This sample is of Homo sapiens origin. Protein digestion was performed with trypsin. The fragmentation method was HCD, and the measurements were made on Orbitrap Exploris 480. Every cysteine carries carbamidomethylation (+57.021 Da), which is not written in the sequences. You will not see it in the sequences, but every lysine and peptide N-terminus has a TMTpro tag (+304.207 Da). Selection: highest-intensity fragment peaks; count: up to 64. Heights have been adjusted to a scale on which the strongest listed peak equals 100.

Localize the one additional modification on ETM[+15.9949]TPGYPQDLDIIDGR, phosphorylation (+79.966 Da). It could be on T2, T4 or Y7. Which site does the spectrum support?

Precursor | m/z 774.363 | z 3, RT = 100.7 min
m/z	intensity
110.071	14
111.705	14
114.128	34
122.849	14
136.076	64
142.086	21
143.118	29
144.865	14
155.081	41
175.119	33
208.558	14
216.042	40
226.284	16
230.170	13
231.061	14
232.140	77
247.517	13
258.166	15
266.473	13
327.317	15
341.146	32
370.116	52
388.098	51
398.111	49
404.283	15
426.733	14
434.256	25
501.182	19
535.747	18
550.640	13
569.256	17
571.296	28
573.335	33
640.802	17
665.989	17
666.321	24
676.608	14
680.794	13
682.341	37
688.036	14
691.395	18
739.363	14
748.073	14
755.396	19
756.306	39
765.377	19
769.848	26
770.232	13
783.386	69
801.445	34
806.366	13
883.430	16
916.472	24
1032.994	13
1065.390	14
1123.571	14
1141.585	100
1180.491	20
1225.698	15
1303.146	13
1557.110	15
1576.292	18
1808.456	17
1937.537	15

The peptide is ETM[+15.9949]TPGY[+79.9663]PQDLDIIDGR, with the modification on Y7. For y13++ at 769.848 and b4 at 783.386, Y7 gives a match and placement on T4 gives none. b3 at 682.341, y13++ at 769.848 and b4 at 783.386 can be matched with the modification on Y7, but not with it on T2.

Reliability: 0.99
What each peak is: y10 (1141.585), y2 (232.140), b4 (783.386), imm Y (136.076), int(PGY[+79.9663]) (398.111), imm Y(ph) (216.042), b3 (682.341), y7 (801.445), y5 (573.335), y1 (175.119), int(PQD) (341.146), y10++ (571.296), y13++ (769.848), b1 (434.256), y8 (916.472), b7 (1180.491), b4-H2O (765.377), a4 (755.396), int(PQDLD) (569.256), y10-H2O (1123.571)